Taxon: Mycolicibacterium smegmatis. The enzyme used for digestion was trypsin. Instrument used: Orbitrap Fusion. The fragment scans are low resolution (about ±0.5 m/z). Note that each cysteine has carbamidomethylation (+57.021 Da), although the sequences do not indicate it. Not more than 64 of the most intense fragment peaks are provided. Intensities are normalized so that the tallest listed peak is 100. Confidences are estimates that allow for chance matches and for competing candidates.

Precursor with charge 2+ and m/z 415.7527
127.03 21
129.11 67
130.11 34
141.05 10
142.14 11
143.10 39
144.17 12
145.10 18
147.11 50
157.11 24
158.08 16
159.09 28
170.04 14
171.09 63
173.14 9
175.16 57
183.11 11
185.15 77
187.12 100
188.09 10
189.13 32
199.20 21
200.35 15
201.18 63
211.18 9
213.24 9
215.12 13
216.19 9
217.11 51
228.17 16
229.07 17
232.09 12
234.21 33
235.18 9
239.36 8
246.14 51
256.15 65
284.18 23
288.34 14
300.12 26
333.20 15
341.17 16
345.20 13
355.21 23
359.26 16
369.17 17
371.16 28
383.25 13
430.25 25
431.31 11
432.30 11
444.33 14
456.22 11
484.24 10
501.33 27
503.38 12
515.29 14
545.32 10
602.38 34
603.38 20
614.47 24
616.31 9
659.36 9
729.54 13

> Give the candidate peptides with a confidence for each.
TDLAALVK
Confidence in the match: confident
Alternatives: n/a

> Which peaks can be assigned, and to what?
129.11 y1-H2O, 147.11 y1, 189.13 a2, 217.11 b2, 228.17 y2-H2O, 246.14 y2, 359.26 y3, 430.25 y4, 501.33 y5, 614.47 y6, 729.54 y7

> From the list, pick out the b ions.
b2.

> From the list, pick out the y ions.
y1, y2, y3, y4, y5, y6 and y7.

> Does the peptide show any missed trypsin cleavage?
No site was missed.

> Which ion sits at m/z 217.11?
m/z: 217.11 | Ion: b2 | Description: the first 2 residues (TD), charge 1+